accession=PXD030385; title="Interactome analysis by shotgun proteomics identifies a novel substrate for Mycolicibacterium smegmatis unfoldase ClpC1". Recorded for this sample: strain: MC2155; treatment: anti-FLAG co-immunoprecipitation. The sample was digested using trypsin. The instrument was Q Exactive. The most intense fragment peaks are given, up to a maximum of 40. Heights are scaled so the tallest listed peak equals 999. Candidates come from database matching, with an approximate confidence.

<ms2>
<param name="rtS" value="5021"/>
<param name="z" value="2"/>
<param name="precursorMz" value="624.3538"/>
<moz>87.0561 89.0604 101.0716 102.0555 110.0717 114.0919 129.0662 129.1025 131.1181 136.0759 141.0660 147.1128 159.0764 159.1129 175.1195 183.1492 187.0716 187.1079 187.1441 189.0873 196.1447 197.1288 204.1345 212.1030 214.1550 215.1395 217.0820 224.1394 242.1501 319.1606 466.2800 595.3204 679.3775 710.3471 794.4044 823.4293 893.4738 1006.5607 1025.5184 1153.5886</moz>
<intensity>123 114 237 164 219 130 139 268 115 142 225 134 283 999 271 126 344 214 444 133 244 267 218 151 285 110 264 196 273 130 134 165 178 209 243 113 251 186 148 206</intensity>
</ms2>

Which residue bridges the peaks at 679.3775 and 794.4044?
The gap amounts to 115.0269; the matching residue is aspartate (D) at residue mass 115.0269.

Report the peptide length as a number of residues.
Length: 10 residues.

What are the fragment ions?
a1 at 101.07 | E immonium at 102.06 | Y immonium at 136.08 | y1 at 175.12 | a2 at 214.16 | b2-H2O at 224.14 | b2 at 242.15 | y5 at 679.38 | y6 at 794.40 | y7 at 893.47 | y8 at 1006.56

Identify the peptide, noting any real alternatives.
QLIVDEVLYR (confidence 99%)

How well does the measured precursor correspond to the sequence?
Compared with the calculated m/z (624.3533), the error amounts to +0.7 ppm.

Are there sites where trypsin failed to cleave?
Zero missed sites.

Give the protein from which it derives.
DNA-directed RNA polymerase subunit beta' (rpoC, A0QS66), residues 233 to 242.

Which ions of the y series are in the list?
y1, y5, y6, y7 and y8.